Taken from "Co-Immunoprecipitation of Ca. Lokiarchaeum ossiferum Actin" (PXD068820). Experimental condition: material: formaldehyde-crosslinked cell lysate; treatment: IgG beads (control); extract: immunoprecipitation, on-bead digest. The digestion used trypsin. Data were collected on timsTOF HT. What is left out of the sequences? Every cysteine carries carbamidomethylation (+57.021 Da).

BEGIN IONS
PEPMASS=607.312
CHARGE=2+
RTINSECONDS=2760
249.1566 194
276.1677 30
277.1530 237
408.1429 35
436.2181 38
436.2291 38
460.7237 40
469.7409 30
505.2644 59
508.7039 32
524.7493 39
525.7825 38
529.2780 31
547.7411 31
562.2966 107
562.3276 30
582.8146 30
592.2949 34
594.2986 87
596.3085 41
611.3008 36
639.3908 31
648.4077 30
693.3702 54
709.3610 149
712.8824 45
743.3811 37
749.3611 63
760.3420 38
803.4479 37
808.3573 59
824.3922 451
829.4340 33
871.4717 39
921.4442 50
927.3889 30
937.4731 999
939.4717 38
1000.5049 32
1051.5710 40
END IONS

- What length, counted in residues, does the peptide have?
  Its length is 10 residues.

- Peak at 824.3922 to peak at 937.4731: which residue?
  The spacing of 113.0809 matches leucine or isoleucine (L/I), whose residue mass is 113.0841.

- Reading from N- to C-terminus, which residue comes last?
  Arginine, R.

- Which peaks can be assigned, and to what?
  a2 (249.16); y2 (276.17); b2 (277.15); y8-NH3²⁺ (460.72); b4 (505.26); y9²⁺ (525.78); y5 (562.30); y6 (709.36); b6-NH3 (749.36); y7 (824.39); b8-NH3 (921.44); y8 (937.47)

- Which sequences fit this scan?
  YLLDFNTATR [very strong]